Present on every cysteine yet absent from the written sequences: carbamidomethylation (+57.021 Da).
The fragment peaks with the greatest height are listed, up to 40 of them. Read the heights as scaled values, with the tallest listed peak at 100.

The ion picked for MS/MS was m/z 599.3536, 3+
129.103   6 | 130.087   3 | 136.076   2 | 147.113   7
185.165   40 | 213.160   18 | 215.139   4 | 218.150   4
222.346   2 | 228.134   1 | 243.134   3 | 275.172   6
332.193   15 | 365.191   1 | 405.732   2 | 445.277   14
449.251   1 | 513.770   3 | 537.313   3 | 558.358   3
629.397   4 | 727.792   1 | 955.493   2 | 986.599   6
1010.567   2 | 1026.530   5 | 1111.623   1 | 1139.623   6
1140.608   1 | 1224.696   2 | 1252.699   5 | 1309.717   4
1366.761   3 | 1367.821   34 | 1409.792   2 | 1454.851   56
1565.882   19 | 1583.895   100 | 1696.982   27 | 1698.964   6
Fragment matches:
129.10 → y(1)-H2O
130.09 → y(1)-NH3
147.11 → y(1)
185.17 → a(2)
213.16 → b(2)
215.14 → internal LE-CO
218.15 → y(2)
228.13 → internal LGG
243.13 → internal LE
275.17 → y(3)
332.19 → y(4)
405.73 → b(7)++
445.28 → y(5)
558.36 → y(6)
629.40 → y(7)
986.60 → y(10)
1367.82 → y(13)
1454.85 → y(14)
1565.88 → y(15)-H2O
1583.90 → y(15)
1696.98 → y(16)
Leading candidate: VLESPQRPFLAILGGAK (99%)
Modified residues: none; Formula: C83H138N22O22; Theoretical neutral mass: 1795.0356 Da; Precursor mass error: +1.9 ppm; Explained intensity: 88%; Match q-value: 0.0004; Source protein: Phosphoglycerate kinase (SMACR_03048, A0A8S8ZW14); Residues: 200-216; Order not fixed by the main ion series: P5-R7, P8-L10

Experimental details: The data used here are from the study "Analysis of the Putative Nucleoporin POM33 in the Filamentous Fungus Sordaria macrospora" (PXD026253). The biological source of the sample is Sordaria macrospora. Conditions of this sample: material: mycelium; medium: biomalt maize medium (BMM), liquid; time: 3 days growth; extract: anti-TagRFP-T pulldown, in-gel tryptic digest. The proteins had been digested by trypsin. Note that the instrument was Q Exactive HF. Multiply charged fragments may be listed at their singly charged m/z, since the data were charge-deconvoluted.